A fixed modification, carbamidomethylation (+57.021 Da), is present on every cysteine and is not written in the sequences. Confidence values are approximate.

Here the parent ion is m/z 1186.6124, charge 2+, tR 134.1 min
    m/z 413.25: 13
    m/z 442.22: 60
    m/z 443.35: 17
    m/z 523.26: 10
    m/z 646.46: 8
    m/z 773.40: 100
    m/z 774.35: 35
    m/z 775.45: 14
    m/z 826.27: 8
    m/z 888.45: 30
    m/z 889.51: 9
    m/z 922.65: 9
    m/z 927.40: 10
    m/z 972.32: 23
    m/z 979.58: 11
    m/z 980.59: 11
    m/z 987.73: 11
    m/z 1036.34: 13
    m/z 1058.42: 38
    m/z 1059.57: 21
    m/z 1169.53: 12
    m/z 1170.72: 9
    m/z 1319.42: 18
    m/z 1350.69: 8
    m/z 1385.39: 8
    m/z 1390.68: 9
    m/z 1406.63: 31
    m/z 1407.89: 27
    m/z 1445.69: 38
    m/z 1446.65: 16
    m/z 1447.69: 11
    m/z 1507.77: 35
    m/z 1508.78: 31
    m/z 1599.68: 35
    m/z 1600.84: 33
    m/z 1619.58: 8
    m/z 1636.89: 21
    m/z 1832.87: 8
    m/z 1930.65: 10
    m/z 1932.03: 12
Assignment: [Gln->pyro-Glu]-QSVDQPVQTGYKAVDSMIPIGR
Probability: 90%
Could also be: none close
Mods: cyclisation to pyroglutamate on the N-terminus | Calculated mass: 2371.1842 Da | Error: +11.0 ppm | Bond coverage: 8 of 21 | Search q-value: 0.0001 | From protein: ATP synthase subunit alpha (atpA, P0ABB2) | Taxon: Escherichia coli | Neutral mass: 2371.210 Da | Order not fixed by the main ion series: Q1-D4, Q5-Q8, G10-K12, S16-I18, P19-R22
Marked peaks:
    m/z 413.25: 13 b4
    m/z 442.22: 60 y4
    m/z 443.35: 17 y4 iso1
    m/z 523.26: 10 b5-H2O
    m/z 646.46: 8 n/a
    m/z 773.40: 100 y7
    m/z 774.35: 35 y7 iso1
    m/z 775.45: 14 n/a
    m/z 826.27: 8 n/a
    m/z 888.45: 30 y8
    m/z 889.51: 9 y8 iso1
    m/z 922.65: 9 n/a
    m/z 927.40: 10 n/a
    m/z 972.32: 23 n/a
    m/z 979.58: 11 n/a
    m/z 980.59: 11 n/a
    m/z 987.73: 11 y9
    m/z 1036.34: 13 n/a
    m/z 1058.42: 38 y10
    m/z 1059.57: 21 y10 iso1
    m/z 1169.53: 12 b11-NH3 or y11-NH3
    m/z 1170.72: 9 n/a
    m/z 1319.42: 18 n/a
    m/z 1350.69: 8 n/a
    m/z 1385.39: 8 b13
    m/z 1390.68: 9 n/a
    m/z 1406.63: 31 y13
    m/z 1407.89: 27 n/a
    m/z 1445.69: 38 n/a
    m/z 1446.65: 16 n/a
    m/z 1447.69: 11 n/a
    m/z 1507.77: 35 y14
    m/z 1508.78: 31 y14 iso1
    m/z 1599.68: 35 b15
    m/z 1600.84: 33 b15 iso1
    m/z 1619.58: 8 n/a
    m/z 1636.89: 21 n/a
    m/z 1832.87: 8 n/a
    m/z 1930.65: 10 b18
    m/z 1932.03: 12 n/a

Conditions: Sample from Escherichia coli. Proteolysis: trypsin. Mass spectrometer LTQ Orbitrap Elite, fragmentation CID. Low-resolution MS/MS; allow 0.5 m/z on fragment masses.